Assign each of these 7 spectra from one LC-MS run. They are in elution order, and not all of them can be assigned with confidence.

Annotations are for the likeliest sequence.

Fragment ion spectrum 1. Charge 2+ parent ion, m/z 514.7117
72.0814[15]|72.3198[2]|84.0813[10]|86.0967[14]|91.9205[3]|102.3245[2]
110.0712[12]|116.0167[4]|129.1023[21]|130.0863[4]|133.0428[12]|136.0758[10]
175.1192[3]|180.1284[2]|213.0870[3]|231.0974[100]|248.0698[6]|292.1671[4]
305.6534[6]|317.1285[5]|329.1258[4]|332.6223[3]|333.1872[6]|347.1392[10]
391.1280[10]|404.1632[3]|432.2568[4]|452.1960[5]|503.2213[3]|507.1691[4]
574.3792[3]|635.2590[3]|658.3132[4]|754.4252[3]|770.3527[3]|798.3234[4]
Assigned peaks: 231.10 y2, 391.13 y3, 292.17 b2, 452.20 b3, 798.32 b6, 213.09 y2-H2O, 248.07 int. C[Carbamidomethyl]S, 329.13 int. C[Carbamidomethyl]SV-H2O, 347.14 int. C[Carbamidomethyl]SV, 507.17 int. C[Carbamidomethyl]SVC[Carbamidomethyl], 72.08 Imm-V, 84.08 Imm-K-NH3, 133.04 Imm-C(cam), 136.08 Imm-Y
Candidates, best first:
- YKC[Carbamidomethyl]SVC[Carbamidomethyl]PD (95%)

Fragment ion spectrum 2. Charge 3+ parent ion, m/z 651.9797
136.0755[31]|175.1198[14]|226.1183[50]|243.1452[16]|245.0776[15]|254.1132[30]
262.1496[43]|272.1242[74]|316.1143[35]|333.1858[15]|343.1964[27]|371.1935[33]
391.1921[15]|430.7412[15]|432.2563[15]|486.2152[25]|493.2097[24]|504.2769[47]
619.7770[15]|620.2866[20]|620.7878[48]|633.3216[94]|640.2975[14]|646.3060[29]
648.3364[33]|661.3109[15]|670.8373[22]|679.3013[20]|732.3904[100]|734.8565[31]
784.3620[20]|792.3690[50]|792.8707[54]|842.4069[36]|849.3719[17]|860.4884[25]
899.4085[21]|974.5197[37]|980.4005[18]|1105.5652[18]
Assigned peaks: 175.12 y1, 262.15 y2, 391.19 y3, 504.28 y4, 633.32 y5, 732.39 y6, 860.49 y7, 430.74 y7++, 974.52 y8, 1105.57 y9, 734.86 y12++, 792.37 y13++, 899.41 y15++, 272.12 b2, 371.19 b3, 486.22 b4, 849.37 b7, 980.40 b8, 661.31 b11++, 254.11 b2-H2O, 343.20 a3, 646.31 prec-NH3+++, 243.15 int. NK, 245.08 int. DE, 316.11 int. DEA, 136.08 Imm-Y, 792.87 y13++ isotope
Candidates, best first:
- [Formyl]-KDVDEAYMNKVELESR (90%)

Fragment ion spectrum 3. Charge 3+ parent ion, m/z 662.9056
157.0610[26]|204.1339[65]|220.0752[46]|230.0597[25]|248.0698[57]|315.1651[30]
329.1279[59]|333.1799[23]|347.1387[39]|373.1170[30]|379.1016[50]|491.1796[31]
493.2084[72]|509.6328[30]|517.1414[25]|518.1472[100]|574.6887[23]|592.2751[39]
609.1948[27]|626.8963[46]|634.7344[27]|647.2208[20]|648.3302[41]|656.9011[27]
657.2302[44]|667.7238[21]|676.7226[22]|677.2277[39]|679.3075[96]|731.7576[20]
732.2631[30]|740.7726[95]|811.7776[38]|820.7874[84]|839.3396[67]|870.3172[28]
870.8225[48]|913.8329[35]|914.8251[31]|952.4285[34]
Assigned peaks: 204.13 y2, 333.18 y3, 493.21 y4, 592.28 y5, 679.31 y6, 839.34 y7, 952.43 y8, 634.73 y10++, 740.77 y12++, 820.79 y13++, 870.32 y14++, 913.83 y15++, 248.07 b2, 347.14 b3, 315.17 y3-H2O, 732.26 y12-NH3++, 811.78 y13-H2O++, 230.06 b2-H2O, 329.13 b3-H2O, 220.08 a2, 656.90 prec-H2O+++, 657.23 prec-NH3+++, 373.12 int. C[Carbamidomethyl]PD, 870.82 y14++ isotope
Candidates, best first:
- C[Carbamidomethyl]SVC[Carbamidomethyl]PDYDLC[Carbamidomethyl]SVC[Carbamidomethyl]EGK + a calcium ion in place of two protons (+37.947 Da) (site open) (90%)

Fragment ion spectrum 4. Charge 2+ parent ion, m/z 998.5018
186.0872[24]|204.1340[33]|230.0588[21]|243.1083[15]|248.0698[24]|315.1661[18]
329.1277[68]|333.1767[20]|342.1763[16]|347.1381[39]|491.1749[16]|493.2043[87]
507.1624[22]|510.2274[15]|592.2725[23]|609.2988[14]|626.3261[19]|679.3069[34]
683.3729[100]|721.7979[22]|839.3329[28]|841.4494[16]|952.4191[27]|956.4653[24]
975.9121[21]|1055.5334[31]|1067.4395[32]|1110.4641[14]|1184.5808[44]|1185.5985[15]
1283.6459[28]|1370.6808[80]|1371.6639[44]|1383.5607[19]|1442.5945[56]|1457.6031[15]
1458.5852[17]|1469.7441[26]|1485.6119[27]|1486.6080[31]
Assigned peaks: 683.37 y7, 841.45 y9, 956.47 y10, 1055.53 y11, 1184.58 y12, 1283.65 y13, 1370.68 y14, 1469.74 y15, 186.09 b2, 342.18 b4, 626.33 b7, 510.23 b6-NH3, 609.30 b7-NH3, 243.11 int. GGQ, 315.17 int. QVS
Candidates, best first:
- GQVGGQVSVEVDSAPGTD[Dehydrated]LAK (70%)
- GQVGGQVSVEVDSAPGT[Dehydrated]DLAK (15%)

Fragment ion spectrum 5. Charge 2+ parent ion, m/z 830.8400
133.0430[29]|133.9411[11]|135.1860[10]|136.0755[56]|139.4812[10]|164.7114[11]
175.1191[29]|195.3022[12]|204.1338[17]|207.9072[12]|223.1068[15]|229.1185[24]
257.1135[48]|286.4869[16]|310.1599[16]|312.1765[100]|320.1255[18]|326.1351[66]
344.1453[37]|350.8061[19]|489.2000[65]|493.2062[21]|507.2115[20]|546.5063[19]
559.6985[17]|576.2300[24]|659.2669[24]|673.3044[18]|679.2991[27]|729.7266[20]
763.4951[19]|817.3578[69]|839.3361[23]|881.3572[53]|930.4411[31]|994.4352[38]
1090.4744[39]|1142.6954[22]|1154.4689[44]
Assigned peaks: 175.12 y1, 312.18 y2, 881.36 y7, 994.44 y8, 1154.47 y9, 659.27 y10++, 257.11 b2, 344.15 b3, 507.21 b4, 673.30 y5-CH4SO, 817.36 y7-CH4SO, 930.44 y8-CH4SO, 1090.47 y9-CH4SO, 326.14 b3-H2O, 489.20 b4-H2O, 229.12 a2, 133.04 Imm-C(cam), 136.08 Imm-Y
Candidates, best first:
- [Formyl]-DLSYC[Carbamidomethyl]LSGM[Oxidation]YDHR (85%)

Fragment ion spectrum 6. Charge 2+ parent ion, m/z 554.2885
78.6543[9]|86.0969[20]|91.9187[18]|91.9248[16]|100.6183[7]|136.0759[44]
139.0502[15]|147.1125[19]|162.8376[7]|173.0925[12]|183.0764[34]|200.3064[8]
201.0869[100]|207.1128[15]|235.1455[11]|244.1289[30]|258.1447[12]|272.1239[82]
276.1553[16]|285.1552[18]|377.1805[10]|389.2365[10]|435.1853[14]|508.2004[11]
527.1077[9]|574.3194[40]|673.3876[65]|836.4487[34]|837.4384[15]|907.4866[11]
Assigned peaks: 147.11 y1, 276.16 y2, 389.24 y3, 574.32 y5, 673.39 y6, 836.45 y7, 907.49 y8, 201.09 b2, 272.12 b3, 435.19 b4, 258.14 y2-H2O, 183.08 b2-H2O, 173.09 a2, 244.13 a3, 285.16 int. VNA, 377.18 int. YVN, 86.10 Imm-L/I, 136.08 Imm-Y
Candidates, best first:
- [Formyl]-TAAYVNAIEK (90%)

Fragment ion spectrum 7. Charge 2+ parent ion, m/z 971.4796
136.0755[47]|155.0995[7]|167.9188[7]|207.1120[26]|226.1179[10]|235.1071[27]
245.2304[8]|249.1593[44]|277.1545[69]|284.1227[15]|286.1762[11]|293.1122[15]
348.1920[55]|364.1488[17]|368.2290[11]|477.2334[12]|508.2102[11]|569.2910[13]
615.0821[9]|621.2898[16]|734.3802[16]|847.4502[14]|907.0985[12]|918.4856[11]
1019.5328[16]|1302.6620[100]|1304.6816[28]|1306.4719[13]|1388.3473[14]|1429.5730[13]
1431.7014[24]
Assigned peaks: 508.21 y4, 621.29 y5, 734.38 y6, 847.45 y7, 918.49 y8, 1019.53 y9, 1302.66 y12, 1431.70 y13, 277.15 b2, 348.19 b3, 249.16 a2, 207.11 int. YA-CO, 235.11 int. YA, 284.12 int. PAD, 286.18 int. TAL, 293.11 int. YE, 364.15 int. AYE, 569.29 int. PADTAL, 136.08 Imm-Y
Candidates, best first:
- LYAYEPADTALLLDN[Deamidated]MK (90%)

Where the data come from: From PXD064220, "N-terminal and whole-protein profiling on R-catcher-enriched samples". This sample is of Homo sapiens origin. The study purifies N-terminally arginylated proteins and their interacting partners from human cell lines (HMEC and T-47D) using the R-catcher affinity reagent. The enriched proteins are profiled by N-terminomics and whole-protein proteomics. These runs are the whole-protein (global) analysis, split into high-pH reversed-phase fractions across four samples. The sample: material: cell line lysate, R-catcher-enriched proteins; treatment: R-catcher pull-down (N-terminal arginylation binder); extract: whole-protein tryptic digest, high-pH RPLC fractionated; fraction: high-pH fraction 04. The proteins underwent trypsin digestion. Peptides were fragmented with HCD and the spectra were recorded on Q Exactive.